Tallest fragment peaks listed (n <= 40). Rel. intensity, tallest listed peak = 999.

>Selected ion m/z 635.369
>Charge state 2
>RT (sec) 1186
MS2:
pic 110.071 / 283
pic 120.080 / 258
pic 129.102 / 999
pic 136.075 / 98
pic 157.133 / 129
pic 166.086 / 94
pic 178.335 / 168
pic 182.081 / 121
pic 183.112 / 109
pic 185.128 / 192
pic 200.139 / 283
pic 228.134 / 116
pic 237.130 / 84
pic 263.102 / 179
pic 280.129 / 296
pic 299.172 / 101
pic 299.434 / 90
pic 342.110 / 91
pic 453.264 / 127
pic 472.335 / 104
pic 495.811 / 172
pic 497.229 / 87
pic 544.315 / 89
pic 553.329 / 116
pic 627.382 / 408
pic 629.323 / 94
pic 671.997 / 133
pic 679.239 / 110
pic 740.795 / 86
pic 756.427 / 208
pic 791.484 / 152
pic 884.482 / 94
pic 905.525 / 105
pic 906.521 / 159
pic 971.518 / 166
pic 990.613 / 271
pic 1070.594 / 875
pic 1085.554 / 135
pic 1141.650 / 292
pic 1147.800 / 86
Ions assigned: immonium F 120.080; y1 166.086; b2-NH3 183.112; b2 200.139; y2-NH3 263.102; y2 280.129; b9^2 495.811; b10-NH3^2 544.315; b9 990.613; y9 1070.594; y10 1141.650
Match: KAPIRPDIVNF (0.90)
Mods: none; Chemical formula: C59H96N16O15; Theoretical neutral mass: 1268.7241 Da; Matched intensity: 38%; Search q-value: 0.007; Organism: Homo sapiens

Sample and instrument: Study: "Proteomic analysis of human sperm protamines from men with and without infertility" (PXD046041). The sample was taken from Homo sapiens. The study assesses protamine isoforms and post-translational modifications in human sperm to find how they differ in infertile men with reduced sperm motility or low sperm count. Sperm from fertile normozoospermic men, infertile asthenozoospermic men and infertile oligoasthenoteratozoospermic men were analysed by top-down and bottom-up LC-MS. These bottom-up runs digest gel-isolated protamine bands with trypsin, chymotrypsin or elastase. Sample conditions: material: sperm; extract: acid-extracted protamines, gel bands of protamine 1 and 2. The peptides result from digestion with chymotrypsin. Acquisition instrument: Orbitrap Fusion Lumos.